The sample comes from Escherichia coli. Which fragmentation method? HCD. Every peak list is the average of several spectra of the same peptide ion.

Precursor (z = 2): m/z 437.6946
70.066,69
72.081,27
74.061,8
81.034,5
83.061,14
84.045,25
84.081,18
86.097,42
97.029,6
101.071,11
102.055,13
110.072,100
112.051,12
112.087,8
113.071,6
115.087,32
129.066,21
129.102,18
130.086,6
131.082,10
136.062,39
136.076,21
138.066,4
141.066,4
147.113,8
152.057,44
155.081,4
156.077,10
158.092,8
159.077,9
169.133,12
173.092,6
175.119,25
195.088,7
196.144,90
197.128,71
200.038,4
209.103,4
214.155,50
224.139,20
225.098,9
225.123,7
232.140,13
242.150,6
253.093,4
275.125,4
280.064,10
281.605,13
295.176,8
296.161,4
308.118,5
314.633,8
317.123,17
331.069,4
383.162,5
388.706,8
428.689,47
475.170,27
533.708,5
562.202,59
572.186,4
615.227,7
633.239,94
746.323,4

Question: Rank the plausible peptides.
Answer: QIASY[Phospho]GR (99%)

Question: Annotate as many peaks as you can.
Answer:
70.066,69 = ?
72.081,27 = ?
74.061,8 = ?
81.034,5 = ?
83.061,14 = ?
84.045,25 = Imm-Q-NH3
84.081,18 = ?
86.097,42 = Imm-L/I
97.029,6 = ?
101.071,11 = a1
102.055,13 = ?
110.072,100 = ?
112.051,12 = ?
112.087,8 = Imm-R-NH3
113.071,6 = ?
115.087,32 = ?
129.066,21 = ?
129.102,18 = ?
130.086,6 = ?
131.082,10 = ?
136.062,39 = ?
136.076,21 = Imm-Y
138.066,4 = ?
141.066,4 = ?
147.113,8 = ?
152.057,44 = ?
155.081,4 = ?
156.077,10 = ?
158.092,8 = y1-NH3
159.077,9 = ?
169.133,12 = ?
173.092,6 = ?
175.119,25 = y1
195.088,7 = ?
196.144,90 = ?
197.128,71 = ?
200.038,4 = ?
209.103,4 = ?
214.155,50 = a2
224.139,20 = b2-H2O
225.098,9 = ?
225.123,7 = b2-NH3
232.140,13 = y2
242.150,6 = b2
253.093,4 = ?
275.125,4 = ?
280.064,10 = ?
281.605,13 = y4++
295.176,8 = b3-H2O
296.161,4 = b3-NH3
308.118,5 = y5-H2O++
314.633,8 = ?
317.123,17 = y5++
331.069,4 = ?
383.162,5 = ?
388.706,8 = prec-H3PO4++
428.689,47 = prec-H2O++
475.170,27 = y3
533.708,5 = ?
562.202,59 = y4
572.186,4 = ?
615.227,7 = y5-H2O
633.239,94 = y5
746.323,4 = y6

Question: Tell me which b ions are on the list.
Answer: b2.

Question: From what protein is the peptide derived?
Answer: Tryptophan synthase alpha chain (trpA, P0A877), residues 165 to 171.